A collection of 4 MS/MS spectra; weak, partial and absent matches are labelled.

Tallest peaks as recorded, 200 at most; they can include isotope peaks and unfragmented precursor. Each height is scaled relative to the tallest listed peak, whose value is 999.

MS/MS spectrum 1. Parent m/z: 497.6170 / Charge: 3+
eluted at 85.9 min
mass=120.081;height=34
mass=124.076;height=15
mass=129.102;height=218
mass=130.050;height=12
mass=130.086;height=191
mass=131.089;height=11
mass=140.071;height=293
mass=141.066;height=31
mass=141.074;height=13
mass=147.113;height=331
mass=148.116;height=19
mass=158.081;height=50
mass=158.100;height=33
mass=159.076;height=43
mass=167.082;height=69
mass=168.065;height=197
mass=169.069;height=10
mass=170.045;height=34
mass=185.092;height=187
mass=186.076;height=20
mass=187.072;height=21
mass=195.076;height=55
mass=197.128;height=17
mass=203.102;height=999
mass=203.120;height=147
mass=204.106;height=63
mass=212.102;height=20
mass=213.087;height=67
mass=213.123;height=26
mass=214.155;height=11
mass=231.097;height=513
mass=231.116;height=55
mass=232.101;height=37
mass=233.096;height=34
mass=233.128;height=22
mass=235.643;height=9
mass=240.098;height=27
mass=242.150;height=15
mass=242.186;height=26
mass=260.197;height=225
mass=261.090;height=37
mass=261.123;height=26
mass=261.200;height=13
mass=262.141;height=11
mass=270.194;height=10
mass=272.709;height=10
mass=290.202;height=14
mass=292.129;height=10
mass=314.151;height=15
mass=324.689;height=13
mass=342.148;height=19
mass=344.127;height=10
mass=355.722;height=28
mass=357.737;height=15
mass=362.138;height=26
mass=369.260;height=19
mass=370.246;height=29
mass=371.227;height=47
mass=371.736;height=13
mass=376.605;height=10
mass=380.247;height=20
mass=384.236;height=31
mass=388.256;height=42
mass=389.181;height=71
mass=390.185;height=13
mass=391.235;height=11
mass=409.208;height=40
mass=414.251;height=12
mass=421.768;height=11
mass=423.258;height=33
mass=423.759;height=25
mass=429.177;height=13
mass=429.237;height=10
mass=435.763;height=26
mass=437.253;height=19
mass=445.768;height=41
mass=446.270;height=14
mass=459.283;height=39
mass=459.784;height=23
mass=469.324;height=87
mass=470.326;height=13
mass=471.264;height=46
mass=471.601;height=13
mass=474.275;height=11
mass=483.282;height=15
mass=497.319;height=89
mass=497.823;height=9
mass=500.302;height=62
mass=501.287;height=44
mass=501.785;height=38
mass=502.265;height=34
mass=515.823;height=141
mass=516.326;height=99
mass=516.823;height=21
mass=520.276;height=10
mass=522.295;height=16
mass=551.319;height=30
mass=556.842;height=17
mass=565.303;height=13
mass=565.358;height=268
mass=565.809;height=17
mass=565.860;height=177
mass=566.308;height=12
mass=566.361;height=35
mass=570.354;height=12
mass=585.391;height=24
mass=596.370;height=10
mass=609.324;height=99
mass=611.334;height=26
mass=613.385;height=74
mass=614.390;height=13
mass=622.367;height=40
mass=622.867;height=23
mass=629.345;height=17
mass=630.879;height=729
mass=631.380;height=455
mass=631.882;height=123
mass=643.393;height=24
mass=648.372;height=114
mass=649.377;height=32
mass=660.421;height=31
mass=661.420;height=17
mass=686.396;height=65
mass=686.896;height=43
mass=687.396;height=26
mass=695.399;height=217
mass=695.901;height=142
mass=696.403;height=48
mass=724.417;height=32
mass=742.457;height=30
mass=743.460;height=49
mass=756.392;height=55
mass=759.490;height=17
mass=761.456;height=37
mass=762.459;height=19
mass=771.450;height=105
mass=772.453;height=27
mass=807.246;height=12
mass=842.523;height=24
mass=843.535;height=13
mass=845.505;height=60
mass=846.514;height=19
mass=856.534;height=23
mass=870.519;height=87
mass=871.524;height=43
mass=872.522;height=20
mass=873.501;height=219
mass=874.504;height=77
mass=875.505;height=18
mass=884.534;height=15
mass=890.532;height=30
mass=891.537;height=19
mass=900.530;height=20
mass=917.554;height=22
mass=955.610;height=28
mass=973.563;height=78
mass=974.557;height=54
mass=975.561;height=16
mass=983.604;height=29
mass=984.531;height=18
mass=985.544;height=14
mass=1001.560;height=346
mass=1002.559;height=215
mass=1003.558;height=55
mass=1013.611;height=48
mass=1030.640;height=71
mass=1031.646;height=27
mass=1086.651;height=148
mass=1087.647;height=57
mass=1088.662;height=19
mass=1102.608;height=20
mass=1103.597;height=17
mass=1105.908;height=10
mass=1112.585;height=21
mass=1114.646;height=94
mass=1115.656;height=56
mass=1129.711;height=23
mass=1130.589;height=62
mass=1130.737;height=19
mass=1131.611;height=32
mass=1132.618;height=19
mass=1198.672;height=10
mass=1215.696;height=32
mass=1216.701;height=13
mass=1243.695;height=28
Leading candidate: TEMVLRLPYQIK [99%]
Annotated peaks:
- 129.102: y1-H2O
- 130.086: y1-NH3
- 131.089: y1-NH3 isotope
- 147.113: y1
- 148.116: y1 isotope
- 203.102: a2
- 203.120: int MV-CO
- 204.106: a2 isotope
- 213.087: b2-H2O
- 214.155: int QI-CO
- 231.097: b2
- 231.116: int MV
- 232.101: b2 isotope
- 233.096: int EM-CO
- 233.128: int PY-CO
- 242.150: int QI
- 242.186: y2-H2O
- 260.197: y2
- 261.090: int EM
- 261.123: int PY
- 261.200: y2 isotope
- 270.194: int LR
- 292.129: int YQ
- 324.689: y5++
- 344.127: b3-H2O
- 362.138: b3
- 369.260: int VLR
- 370.246: y3-H2O
- 371.227: y3-NH3
- 388.256: y3
- 389.181: int PYQ
- 390.185: int PYQ isotope
- 459.283: y7++
- 459.784: y7++ isotope
- 500.302: int MVLR
- 502.265: int LPYQ
- 515.823: y8++
- 516.326: y8++ isotope
- 516.823: y8++ 2nd isotope
- 551.319: y4
- 556.842: y9-NH3++
- 565.358: y9++
- 565.860: y9++ isotope
- 566.361: y9++ 2nd isotope
- 622.367: y10-NH3++
- 622.867: y10-NH3++ isotope
- 630.879: y10++
- 631.380: y10++ isotope
- 631.882: y10++ 2nd isotope
- 648.372: y5
- 649.377: y5 isotope
- 686.396: y11-H2O++
- 686.896: y11-H2O++ isotope
- 687.396: y11-H2O++ 2nd isotope
- 695.399: y11++
- 695.901: y11++ isotope
- 696.403: y11++ 2nd isotope
- 761.456: y6
- 762.459: y6 isotope
- 900.530: y7-NH3
- 917.554: y7
- 1013.611: y8-NH3
- 1030.640: y8
- 1031.646: y8 isotope
- 1103.597: b9
- 1129.711: y9

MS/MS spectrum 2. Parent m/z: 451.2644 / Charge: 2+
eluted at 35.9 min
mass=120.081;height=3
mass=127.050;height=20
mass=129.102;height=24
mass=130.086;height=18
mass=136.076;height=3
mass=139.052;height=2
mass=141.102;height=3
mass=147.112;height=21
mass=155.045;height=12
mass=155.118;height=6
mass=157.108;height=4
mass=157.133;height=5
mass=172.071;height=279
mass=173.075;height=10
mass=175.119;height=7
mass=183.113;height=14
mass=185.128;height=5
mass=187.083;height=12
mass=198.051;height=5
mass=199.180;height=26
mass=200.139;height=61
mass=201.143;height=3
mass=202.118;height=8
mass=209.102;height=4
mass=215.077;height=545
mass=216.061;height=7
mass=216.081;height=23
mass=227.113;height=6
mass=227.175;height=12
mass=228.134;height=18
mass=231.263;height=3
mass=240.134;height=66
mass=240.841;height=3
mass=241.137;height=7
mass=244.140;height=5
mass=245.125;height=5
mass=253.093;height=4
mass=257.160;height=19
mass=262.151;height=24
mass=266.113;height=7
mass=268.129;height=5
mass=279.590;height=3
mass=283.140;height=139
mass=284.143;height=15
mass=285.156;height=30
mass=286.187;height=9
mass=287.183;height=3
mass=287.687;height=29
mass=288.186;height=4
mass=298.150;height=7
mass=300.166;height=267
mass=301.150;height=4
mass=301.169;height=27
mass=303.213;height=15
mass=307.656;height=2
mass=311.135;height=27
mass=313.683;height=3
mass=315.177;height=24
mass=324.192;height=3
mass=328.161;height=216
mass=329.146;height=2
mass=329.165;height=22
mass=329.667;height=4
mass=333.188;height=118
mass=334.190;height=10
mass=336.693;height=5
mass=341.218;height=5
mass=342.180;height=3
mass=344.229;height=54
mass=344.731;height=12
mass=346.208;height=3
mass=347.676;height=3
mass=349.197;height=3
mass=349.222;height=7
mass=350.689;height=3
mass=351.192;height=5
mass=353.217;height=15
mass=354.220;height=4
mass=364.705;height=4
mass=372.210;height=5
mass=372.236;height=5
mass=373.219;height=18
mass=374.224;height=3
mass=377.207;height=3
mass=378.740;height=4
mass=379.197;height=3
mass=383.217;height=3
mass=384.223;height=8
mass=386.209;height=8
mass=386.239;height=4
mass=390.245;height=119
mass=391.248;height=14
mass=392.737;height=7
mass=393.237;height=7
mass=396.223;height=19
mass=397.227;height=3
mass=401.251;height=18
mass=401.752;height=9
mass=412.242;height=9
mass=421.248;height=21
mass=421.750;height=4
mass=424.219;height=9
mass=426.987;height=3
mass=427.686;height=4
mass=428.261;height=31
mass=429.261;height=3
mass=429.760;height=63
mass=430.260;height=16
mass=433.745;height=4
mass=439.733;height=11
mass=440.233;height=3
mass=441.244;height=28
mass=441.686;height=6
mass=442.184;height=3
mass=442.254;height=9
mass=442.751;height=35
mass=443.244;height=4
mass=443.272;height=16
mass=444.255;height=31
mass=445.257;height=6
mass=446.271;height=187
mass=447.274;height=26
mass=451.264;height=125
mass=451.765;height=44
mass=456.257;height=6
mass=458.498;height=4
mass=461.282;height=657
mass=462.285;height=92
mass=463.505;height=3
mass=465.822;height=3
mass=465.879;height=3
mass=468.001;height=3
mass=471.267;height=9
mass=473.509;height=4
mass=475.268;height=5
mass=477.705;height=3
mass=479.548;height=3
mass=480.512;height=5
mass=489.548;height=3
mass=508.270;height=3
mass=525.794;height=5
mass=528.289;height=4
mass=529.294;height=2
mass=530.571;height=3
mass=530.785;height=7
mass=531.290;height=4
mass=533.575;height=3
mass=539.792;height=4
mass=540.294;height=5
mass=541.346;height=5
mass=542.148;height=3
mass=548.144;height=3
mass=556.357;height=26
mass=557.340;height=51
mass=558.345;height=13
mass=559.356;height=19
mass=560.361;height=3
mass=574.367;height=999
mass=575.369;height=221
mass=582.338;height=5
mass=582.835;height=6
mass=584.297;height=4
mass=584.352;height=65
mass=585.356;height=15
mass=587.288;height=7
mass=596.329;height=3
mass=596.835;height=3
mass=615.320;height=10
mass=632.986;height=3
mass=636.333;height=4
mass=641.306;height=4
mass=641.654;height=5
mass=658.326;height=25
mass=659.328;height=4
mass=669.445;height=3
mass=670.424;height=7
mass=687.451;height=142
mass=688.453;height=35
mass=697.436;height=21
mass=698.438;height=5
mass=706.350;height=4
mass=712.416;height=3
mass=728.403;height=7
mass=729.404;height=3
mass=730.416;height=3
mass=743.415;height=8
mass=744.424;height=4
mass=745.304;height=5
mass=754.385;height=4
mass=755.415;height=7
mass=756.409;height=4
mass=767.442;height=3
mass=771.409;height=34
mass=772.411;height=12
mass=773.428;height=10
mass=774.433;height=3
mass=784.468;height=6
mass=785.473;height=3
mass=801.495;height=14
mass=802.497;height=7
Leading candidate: [Carbamyl]-GNILASRK [90%]
Annotated peaks:
- 129.102: y1-H2O
- 130.086: y1-NH3
- 147.112: y1
- 157.133: int LA-CO
- 185.128: int LA
- 187.083: a2
- 198.051: b2-NH3
- 199.180: int IL-CO
- 200.139: int NI-CO
- 201.143: int NI-CO isotope
- 215.077: b2
- 216.081: b2 isotope
- 227.175: int IL
- 228.134: int NI
- 244.140: int SR
- 286.187: y2-NH3
- 287.687: y5++
- 288.186: y5++ isotope
- 300.166: a3
- 301.169: a3 isotope
- 303.213: y2
- 311.135: b3-NH3
- 315.177: int ASR
- 328.161: b3
- 329.165: b3 isotope
- 341.218: int NIL
- 344.229: y6++
- 344.731: y6++ isotope
- 372.236: y3-H2O
- 373.219: y3-NH3
- 374.224: y3-NH3 isotope
- 390.245: y3
- 391.248: y3 isotope
- 392.737: y7-NH3++
- 401.251: y7++
- 401.752: y7++ isotope
- 424.219: b4-NH3
- 428.261: int LASR
- 429.261: int LASR isotope
- 441.244: b4
- 442.254: parent-H2O++
- 442.751: parent-NH3++
- 443.272: y4-H2O
- 444.255: y4-NH3
- 445.257: y4-NH3 isotope
- 451.264: parent++
- 451.765: parent++ isotope
- 461.282: y4
- 462.285: y4 isotope
- 556.357: y5-H2O
- 557.340: y5-NH3
- 558.345: y5-NH3 isotope
- 574.367: y5
- 575.369: y5 isotope
- 669.445: y6-H2O
- 670.424: y6-NH3
- 687.451: y6
- 688.453: y6 isotope
- 755.415: b7
- 784.468: y7-NH3
- 785.473: y7-NH3 isotope
- 801.495: y7
- 802.497: y7 isotope

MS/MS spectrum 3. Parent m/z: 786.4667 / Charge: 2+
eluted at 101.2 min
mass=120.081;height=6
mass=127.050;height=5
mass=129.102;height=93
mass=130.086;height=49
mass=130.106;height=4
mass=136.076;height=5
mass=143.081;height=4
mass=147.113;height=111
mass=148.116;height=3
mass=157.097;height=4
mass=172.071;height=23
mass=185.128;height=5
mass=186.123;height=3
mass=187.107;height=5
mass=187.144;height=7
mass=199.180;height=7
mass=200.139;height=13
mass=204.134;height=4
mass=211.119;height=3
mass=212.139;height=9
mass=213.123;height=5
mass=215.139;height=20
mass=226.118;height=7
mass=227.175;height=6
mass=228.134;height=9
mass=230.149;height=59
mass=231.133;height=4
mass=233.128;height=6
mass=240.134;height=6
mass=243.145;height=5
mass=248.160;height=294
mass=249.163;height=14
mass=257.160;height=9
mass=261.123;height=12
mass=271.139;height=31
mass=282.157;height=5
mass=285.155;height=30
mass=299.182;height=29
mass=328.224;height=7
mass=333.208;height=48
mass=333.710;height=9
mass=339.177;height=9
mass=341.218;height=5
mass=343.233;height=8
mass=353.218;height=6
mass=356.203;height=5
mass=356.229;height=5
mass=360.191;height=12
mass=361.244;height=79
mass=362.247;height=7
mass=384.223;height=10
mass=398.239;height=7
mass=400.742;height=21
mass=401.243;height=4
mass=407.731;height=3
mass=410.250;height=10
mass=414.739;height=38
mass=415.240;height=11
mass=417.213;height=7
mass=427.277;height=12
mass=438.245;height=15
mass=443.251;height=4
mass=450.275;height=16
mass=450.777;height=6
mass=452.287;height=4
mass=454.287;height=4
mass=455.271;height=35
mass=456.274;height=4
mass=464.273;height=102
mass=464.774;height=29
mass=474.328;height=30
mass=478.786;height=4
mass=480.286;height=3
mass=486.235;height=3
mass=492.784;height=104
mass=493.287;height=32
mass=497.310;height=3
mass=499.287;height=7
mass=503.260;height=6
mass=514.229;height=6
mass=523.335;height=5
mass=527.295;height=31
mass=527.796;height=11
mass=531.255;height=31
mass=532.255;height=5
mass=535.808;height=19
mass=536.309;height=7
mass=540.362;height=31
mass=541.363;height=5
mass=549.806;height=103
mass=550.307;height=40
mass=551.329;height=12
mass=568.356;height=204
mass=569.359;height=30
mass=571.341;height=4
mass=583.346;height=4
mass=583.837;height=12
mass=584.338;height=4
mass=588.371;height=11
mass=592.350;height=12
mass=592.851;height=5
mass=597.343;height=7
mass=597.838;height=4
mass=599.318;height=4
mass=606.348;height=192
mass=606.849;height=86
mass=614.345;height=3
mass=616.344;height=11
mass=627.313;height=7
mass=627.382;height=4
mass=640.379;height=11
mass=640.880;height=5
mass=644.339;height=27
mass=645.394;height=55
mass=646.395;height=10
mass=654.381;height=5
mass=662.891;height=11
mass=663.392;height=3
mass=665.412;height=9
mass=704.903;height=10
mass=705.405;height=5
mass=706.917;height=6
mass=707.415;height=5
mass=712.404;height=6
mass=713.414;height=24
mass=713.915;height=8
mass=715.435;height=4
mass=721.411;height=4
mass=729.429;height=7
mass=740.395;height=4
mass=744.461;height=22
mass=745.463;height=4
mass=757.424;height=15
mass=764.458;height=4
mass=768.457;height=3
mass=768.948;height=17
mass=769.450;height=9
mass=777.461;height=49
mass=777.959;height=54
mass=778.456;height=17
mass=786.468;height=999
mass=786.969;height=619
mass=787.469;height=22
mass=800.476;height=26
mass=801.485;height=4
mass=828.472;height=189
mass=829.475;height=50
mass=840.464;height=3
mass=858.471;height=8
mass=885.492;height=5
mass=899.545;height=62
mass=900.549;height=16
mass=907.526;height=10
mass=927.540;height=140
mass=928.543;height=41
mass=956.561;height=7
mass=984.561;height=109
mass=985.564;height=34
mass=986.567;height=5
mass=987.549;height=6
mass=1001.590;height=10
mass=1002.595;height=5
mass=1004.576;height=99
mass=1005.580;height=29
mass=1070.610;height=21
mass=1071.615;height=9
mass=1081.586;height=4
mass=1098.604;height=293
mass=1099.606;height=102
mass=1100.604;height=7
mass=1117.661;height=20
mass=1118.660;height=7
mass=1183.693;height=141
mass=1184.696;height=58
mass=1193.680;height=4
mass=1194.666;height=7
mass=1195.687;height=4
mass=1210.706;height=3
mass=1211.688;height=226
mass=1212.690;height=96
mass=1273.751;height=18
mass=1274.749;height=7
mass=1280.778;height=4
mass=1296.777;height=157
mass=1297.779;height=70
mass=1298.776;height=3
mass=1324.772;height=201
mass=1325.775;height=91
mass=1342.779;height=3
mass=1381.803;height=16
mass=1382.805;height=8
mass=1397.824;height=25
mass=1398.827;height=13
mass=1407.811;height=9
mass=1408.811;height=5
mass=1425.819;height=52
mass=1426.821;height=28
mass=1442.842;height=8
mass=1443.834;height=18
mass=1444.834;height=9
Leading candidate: AARGVLPYVGNLITK [99%]
Annotated peaks:
- 129.102: y1-H2O
- 130.086: y1-NH3
- 130.106: y1-H2O isotope
- 136.076: immonium Y
- 143.081: b2
- 147.113: y1
- 148.116: y1 isotope
- 157.097: int GV
- 172.071: int GN
- 187.144: int IT-CO
- 199.180: int LI-CO
- 200.139: int NL-CO
- 215.139: int IT
- 227.175: int LI
- 228.134: int NL
- 230.149: y2-H2O
- 231.133: y2-NH3
- 233.128: int PY-CO
- 248.160: y2
- 249.163: y2 isotope
- 261.123: int PY
- 271.139: int VGN
- 282.157: b3-NH3
- 285.155: int GNL
- 299.182: b3
- 328.224: int LIT
- 333.208: b7++
- 333.710: b7++ isotope
- 339.177: b4-NH3
- 341.218: int NLI
- 343.233: y3-H2O
- 356.203: b4
- 360.191: int PYV
- 361.244: y3
- 362.247: y3 isotope
- 384.223: int VGNL
- 398.239: int GNLI
- 414.739: b8++
- 415.240: b8++ isotope
- 417.213: int PYVG
- 427.277: a5
- 438.245: b5-NH3
- 455.271: b5
- 456.274: b5 isotope
- 464.273: b9++
- 464.774: b9++ isotope
- 474.328: y4
- 492.784: b10++
- 493.287: b10++ isotope
- 531.255: int PYVGN
- 532.255: int PYVGN isotope
- 540.362: a6
- 541.363: a6 isotope
- 549.806: b11++
- 550.307: b11++ isotope
- 551.329: b6-NH3
- 568.356: b6
- 569.359: b6 isotope
- 571.341: y5-NH3
- 588.371: y5
- 597.343: b12-H2O++
- 606.348: b12++
- 606.849: b12++ isotope
- 627.382: y6-H2O
- 644.339: int PYVGNL
- 645.394: y6
- 646.395: y6 isotope
- 654.381: b13-NH3++
- 662.891: b13++
- 663.392: b13++ isotope
- 665.412: b7
- 704.903: b14-NH3++
- 705.405: b14-NH3++ isotope
- 706.917: y13-NH3++
- 707.415: y13-NH3++ isotope
- 713.414: b14++
- 713.915: b14++ isotope
- 715.435: y13++
- 744.461: y7
- 745.463: y7 isotope
- 777.461: parent-H2O++
- 777.959: parent-NH3++
- 778.456: parent-NH3++ isotope
- 786.468: parent++
- 786.969: parent++ isotope
- 787.469: parent++ 2nd isotope
- 800.476: a8
- 801.485: a8 isotope
- 828.472: b8
- 829.475: b8 isotope
- 899.545: a9
- 900.549: a9 isotope
- 907.526: y8
- 927.540: b9
- 928.543: b9 isotope
- 956.561: a10
- 984.561: b10
- 985.564: b10 isotope
- 986.567: b10 2nd isotope
- 987.549: y9-NH3
- 1004.576: y9
- 1005.580: y9 isotope
- 1070.610: a11
- 1071.615: a11 isotope
- 1081.586: b11-NH3
- 1098.604: b11
- 1099.606: b11 isotope
- 1100.604: b11 2nd isotope
- 1117.661: y10
- 1118.660: y10 isotope
- 1183.693: a12
- 1184.696: a12 isotope
- 1193.680: b12-H2O
- 1194.666: b12-NH3
- 1211.688: b12
- 1212.690: b12 isotope
- 1273.751: y12
- 1274.749: y12 isotope
- 1296.777: a13
- 1297.779: a13 isotope
- 1298.776: a13 2nd isotope
- 1324.772: b13
- 1325.775: b13 isotope
- 1397.824: a14
- 1398.827: a14 isotope
- 1407.811: b14-H2O
- 1408.811: b14-H2O isotope
- 1425.819: b14
- 1426.821: b14 isotope

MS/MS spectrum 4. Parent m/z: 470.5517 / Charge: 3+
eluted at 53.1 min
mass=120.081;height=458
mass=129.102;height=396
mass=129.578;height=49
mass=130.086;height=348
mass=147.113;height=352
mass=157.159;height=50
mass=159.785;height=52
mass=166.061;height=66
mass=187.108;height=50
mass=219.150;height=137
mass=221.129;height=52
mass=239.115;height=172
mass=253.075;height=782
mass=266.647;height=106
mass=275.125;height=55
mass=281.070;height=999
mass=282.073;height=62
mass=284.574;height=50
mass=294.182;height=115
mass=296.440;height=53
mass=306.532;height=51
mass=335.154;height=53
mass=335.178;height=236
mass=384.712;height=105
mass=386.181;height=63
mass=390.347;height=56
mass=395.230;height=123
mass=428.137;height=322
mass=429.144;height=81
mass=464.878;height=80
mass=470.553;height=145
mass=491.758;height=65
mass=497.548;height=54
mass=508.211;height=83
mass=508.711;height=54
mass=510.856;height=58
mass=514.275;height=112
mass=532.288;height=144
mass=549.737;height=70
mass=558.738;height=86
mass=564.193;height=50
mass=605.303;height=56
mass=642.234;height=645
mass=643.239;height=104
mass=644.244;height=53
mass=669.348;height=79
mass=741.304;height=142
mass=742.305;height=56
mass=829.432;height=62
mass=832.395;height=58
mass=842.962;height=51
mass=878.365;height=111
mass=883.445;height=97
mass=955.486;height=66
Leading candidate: C[Pyro-carbamidomethyl]HFVDVHHTFK [75%]; else anything else [25%]
Annotated peaks:
- 120.081: immonium F
- 129.102: y1-H2O
- 130.086: y1-NH3
- 147.113: y1
- 239.115: int HT
- 253.075: a2
- 266.647: y4++
- 275.125: int HH
- 281.070: b2
- 282.073: b2 isotope
- 294.182: y2
- 335.178: y5++
- 384.712: y6++
- 386.181: int HTF
- 395.230: y3
- 428.137: b3
- 429.144: b3 isotope
- 464.878: parent-NH3+++
- 470.553: parent+++
- 491.758: y8++
- 508.211: b8++
- 508.711: b8++ isotope
- 514.275: y4-H2O
- 532.288: y4
- 549.737: b9-H2O++
- 558.738: b9++
- 642.234: b5
- 643.239: b5 isotope
- 644.244: b5 2nd isotope
- 669.348: y5
- 741.304: b6
- 742.305: b6 isotope
- 878.365: b7
- 883.445: y7

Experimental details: The sample was digested using trypsin. Precursors were fragmented using HCD; instrument: Orbitrap Exploris 480.